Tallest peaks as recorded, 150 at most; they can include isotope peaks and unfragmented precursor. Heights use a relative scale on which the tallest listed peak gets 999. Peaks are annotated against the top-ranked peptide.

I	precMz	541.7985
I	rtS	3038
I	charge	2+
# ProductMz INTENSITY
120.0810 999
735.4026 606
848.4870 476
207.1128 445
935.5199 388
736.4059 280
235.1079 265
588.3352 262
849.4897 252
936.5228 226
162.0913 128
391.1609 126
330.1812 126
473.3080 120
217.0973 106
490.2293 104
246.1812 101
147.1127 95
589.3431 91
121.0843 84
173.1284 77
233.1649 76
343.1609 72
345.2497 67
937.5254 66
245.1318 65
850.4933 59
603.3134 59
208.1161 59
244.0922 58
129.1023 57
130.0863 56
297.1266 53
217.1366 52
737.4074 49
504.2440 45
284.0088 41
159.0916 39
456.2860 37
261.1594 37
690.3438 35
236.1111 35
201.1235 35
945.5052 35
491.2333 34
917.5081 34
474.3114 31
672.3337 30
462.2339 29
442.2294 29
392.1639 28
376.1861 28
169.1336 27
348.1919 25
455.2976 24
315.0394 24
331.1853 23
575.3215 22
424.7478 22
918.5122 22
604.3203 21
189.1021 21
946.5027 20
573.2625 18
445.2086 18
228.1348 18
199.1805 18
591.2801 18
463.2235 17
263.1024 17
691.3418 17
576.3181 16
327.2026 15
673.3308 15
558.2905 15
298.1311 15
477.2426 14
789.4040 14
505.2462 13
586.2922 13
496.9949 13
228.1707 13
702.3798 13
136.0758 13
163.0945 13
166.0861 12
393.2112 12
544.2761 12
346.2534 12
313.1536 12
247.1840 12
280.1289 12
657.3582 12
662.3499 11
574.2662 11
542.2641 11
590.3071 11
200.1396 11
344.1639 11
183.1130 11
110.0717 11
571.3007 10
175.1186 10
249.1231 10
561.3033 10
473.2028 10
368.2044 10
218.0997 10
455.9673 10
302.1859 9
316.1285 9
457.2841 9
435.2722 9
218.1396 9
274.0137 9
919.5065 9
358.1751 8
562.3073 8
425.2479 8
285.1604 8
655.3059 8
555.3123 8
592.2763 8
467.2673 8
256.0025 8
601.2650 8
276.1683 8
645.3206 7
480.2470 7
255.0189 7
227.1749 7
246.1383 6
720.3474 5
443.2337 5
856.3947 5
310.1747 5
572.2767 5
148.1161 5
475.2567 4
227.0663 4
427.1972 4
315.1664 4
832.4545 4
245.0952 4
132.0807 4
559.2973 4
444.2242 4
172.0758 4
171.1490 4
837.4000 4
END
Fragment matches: y1 = 147.1127, y2 = 246.1812, y3 = 345.2497, y4 = 473.3080, y5 = 588.3352, y6 = 735.4026, y6++ = 368.2044, y7 = 848.4870, y7++ = 424.7478, y8 = 935.5199, b2 = 235.1079, b3 = 348.1919, y1-H2O = 129.1023, y1-NH3 = 130.0863, y2-H2O = 228.1707, y4-H2O = 455.2976, y4-NH3 = 456.2860, y8-H2O = 917.5081, b2-H2O = 217.0973, b3-H2O = 330.1812, b5-H2O = 592.2763, a2 = 207.1128, internal-SL-CO = 173.1284, internal-SL-H2O = 183.1130, internal-QV-CO = 200.1396, internal-SL = 201.1235, internal-QV = 228.1348, internal-LF-CO = 233.1649, internal-DQ = 244.0922, internal-LF = 261.1594, internal-FD = 263.1024, internal-QVV = 327.2026, internal-DQV = 343.1609, internal-LFD = 376.1861, internal-FDQ = 391.1609, internal-DQVV = 442.2294, internal-FDQV = 490.2293, internal-LFDQ = 504.2440, imm(F) = 120.0810, imm(F) iso1 = 121.0843, y1 iso1 = 148.1161, a2 iso1 = 208.1161, b2-H2O iso1 = 218.0997, b2 iso1 = 236.1111, internal-DQ iso1 = 245.0952, y2 iso1 = 247.1840, b3-H2O iso1 = 331.1853, internal-DQV iso1 = 344.1639, y3 iso1 = 346.2534, internal-FDQ iso1 = 392.1639, y7++ iso1 = 425.2479, internal-DQVV iso1 = 443.2337, y4 iso1 = 474.3114, internal-FDQV iso1 = 491.2333, internal-LFDQ iso1 = 505.2462, y5 iso1 = 589.3431, y6 iso1 = 736.4059, y6 iso2 = 737.4074, y7 iso1 = 849.4897, y7 iso2 = 850.4933, y8-H2O iso1 = 918.5122, y8 iso1 = 936.5228, y8 iso2 = 937.5254
Interpretation: FSLFDQVVK
Match probability: 99%
Molecular formula: C52H79N11O14; Error: +1.5 ppm; Backbone bonds with an ion: 8 of 8; Protein match: ATP-sensitive inward rectifier potassium channel 10 (KCNJ10, P78508); Measured neutral mass: 1081.582 Da

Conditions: The sample was sourced from Homo sapiens. For these spectra the fragmentation method was HCD.